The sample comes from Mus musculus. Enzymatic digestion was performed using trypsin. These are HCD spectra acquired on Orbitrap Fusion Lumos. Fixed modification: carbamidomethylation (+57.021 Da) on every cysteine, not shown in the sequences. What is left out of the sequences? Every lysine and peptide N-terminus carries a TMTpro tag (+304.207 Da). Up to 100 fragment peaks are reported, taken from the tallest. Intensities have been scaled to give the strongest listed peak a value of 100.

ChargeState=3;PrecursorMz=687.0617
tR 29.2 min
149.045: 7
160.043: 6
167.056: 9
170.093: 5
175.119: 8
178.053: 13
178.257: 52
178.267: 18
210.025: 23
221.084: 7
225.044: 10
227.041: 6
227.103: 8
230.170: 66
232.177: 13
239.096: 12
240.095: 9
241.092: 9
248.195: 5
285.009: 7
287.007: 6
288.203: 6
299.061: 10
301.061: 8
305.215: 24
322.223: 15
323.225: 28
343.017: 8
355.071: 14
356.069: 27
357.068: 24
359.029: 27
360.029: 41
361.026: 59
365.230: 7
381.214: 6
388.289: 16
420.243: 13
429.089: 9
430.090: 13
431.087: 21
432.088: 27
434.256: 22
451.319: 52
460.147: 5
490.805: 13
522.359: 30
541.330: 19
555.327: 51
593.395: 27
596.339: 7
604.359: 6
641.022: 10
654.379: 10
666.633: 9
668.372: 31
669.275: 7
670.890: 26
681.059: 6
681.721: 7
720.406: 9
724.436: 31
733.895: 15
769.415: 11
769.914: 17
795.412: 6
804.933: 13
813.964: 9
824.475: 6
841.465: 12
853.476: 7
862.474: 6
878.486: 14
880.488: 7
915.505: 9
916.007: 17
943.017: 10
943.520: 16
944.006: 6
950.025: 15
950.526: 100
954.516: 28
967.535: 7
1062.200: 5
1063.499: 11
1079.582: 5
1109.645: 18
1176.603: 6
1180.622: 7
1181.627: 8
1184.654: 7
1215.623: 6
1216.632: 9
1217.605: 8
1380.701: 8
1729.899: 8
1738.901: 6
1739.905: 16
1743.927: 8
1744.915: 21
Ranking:
  EKNEPEMAAK (confident, 99%)
Modified residues: only the fixed ones | Formula: C71[13C]21H154N16[15N]6O27S | Precursor mass error: +1.5 ppm | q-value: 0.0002 | Order not shown by the fragments: K2-N3
What each peak is: 950.526: y6, 451.319: y1, 555.327: b4(2+), 668.372: b6(2+), 724.436: y4, 522.359: y2, 593.395: y3, 305.215: whole tag, 434.256: b1, 1109.645: b4, 769.914: b8(2+) M+1, 733.895: b7(2+), 804.933: b9(2+), 490.805: b3(2+), 769.415: b8(2+), 853.476: y5, 1176.603: y8-NH3, 681.059: prec-H2O(3+), 1079.582: y7